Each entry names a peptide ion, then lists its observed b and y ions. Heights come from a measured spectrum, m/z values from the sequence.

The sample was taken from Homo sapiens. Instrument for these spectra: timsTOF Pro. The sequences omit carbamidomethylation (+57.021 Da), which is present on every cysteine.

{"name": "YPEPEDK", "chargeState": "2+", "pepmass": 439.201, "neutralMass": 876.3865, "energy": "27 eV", "ms2": [[262.140, 765, "y2+"], [390.166, 336, "b3+"], [391.182, 515, "y3+"], [487.219, 757, "b4+"], [488.235, 632, "y4+"], [617.278, 741, "y5+"], [714.330, 999, "y6+"], [731.288, 640, "b6+"]]}

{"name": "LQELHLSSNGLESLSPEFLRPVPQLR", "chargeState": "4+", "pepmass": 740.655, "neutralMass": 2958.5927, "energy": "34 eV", "ms2": [[311.171, 181, "b5++"], [484.277, 293, "b4+"], [513.314, 469, "y4+"], [540.278, 674, "b10++"], [563.348, 441, "y9++"], [596.820, 358, "b11++"], [621.336, 265, "b5+"], [661.341, 409, "b12++"], [676.396, 660, "y11++"], [709.436, 335, "y6+"], [719.912, 939, "y12++"], [734.420, 349, "b6+"], [776.454, 934, "y13++"], [819.970, 999, "y14++"], [821.452, 339, "b7+"], [853.441, 460, "b16++"], [884.491, 465, "y15++"], [908.484, 325, "b8+"], [1022.527, 325, "b9+"], [1079.548, 409, "b10+"], [1192.632, 246, "b11+"], [1321.675, 251, "b12+"], [1521.791, 214, "b14+"]]}

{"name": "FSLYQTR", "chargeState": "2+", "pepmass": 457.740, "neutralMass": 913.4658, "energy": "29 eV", "ms2": [[276.167, 173, "y2+"], [404.225, 165, "y3+"], [567.289, 742, "y4+"], [680.373, 336, "y5+"], [767.405, 999, "y6+"]]}

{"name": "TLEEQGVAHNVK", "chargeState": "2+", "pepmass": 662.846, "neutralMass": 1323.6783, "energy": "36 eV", "ms2": [[344.182, 387, "b3+"], [497.283, 737, "y4+"], [568.320, 999, "y5+"], [658.304, 467, "b6+"], [667.389, 678, "y6+"], [724.410, 853, "y7+"], [757.373, 481, "b7+"], [852.469, 438, "y8+"], [965.469, 693, "b9+"], [981.511, 460, "y9+"], [1079.512, 343, "b10+"], [1110.554, 460, "y10+"]]}

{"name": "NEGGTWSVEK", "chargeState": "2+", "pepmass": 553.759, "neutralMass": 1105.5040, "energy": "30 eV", "ms2": [[244.093, 50, "b2+"], [276.155, 77, "y2+"], [301.114, 49, "b3+"], [358.136, 33, "b4+"], [375.224, 107, "y3+"], [459.183, 38, "b5+"], [462.256, 441, "y4+"], [648.335, 323, "y5+"], [732.295, 22, "b7+"], [749.383, 104, "y6+"], [806.404, 166, "y7+"], [831.363, 27, "b8+"], [863.426, 999, "y8+"], [960.406, 37, "b9+"], [992.468, 18, "y9+"]]}

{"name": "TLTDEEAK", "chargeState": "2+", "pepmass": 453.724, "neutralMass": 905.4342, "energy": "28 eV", "ms2": [[347.193, 444, "y3+"], [476.235, 672, "y4+"], [591.262, 247, "y5+"], [692.310, 999, "y6+"], [805.394, 296, "y7+"]]}